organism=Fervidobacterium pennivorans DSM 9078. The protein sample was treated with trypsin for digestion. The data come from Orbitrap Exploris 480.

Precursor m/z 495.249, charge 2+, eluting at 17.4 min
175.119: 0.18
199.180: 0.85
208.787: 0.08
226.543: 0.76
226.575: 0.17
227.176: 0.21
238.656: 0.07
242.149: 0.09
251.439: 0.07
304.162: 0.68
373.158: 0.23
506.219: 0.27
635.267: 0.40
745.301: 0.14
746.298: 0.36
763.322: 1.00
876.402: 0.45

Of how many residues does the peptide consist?
A total of 8 residues.

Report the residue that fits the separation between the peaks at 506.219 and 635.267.
The interval measures 129.048 and matches glutamate (E), residue mass 129.043.

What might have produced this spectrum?
ILQESDER
Confidence: almost certain, 99%

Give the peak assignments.
y6+ 763.322
a2+ 199.180
y2+ 304.162
y7+ 876.402
y5+ 635.267
y6-NH3+ 746.298
y4+ 506.219
y6-H2O++ 373.158
b2+ 227.176
y1+ 175.119
int. LQ 242.149

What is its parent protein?
8-amino-7-ketopelargonate synthase (Ferpe_1636, H9UDV1), residues 289 to 296.

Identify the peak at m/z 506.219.
Ion: y4+. m/z: 506.219. Corresponds to the last 4 residues (SDER), charge 1+.

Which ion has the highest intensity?
m/z: 763.322 | Ion: y6+ | Description: the last 6 residues (QESDER), charge 1+

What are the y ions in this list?
y1, y2, y4, y5, y6 and y7.